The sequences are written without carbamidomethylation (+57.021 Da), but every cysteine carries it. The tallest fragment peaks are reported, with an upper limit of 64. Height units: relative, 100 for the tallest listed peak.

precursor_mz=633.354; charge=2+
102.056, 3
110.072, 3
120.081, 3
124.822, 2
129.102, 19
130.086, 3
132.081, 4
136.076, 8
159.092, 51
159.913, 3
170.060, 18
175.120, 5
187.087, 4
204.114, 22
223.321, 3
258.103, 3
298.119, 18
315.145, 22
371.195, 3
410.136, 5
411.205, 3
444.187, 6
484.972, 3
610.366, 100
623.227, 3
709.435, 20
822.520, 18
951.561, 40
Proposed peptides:
1. WQELVPAPVAR - 99%
Calculated mass: 1264.6928 Da; Share of listed intensity explained: 73%; Bond coverage: 5 of 10; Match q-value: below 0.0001; From protein: Nicotinamide-nucleotide adenylyltransferase (NVIE_013200, A0A060HJV3); Location: 144-154; Protein's organism: Nitrososphaera viennensis; Order taken from the database: W1-Q2, P6-A10
Peak annotations:
mz,ion
102.056,imm(E)
159.092,imm(W)
175.120,y_1
298.119,b_2-NH3
315.145,b_2
371.195,int QEL
444.187,b_3
610.366,y_6
709.435,y_7
822.520,y_8
951.561,y_9

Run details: The sample material stems from Nitrososphaera viennensis EN76. Recorded for this sample: strain: EN76; material: cells; treatment: copper limitation (TETA chelator); time: 13 days; extract: TRIzol protein extract. The proteins were cleaved with trypsin. The instrument in this experiment was Q Exactive Plus. These are deconvoluted peaks, so an ion of higher charge, the precursor included, can appear at its 1+ m/z.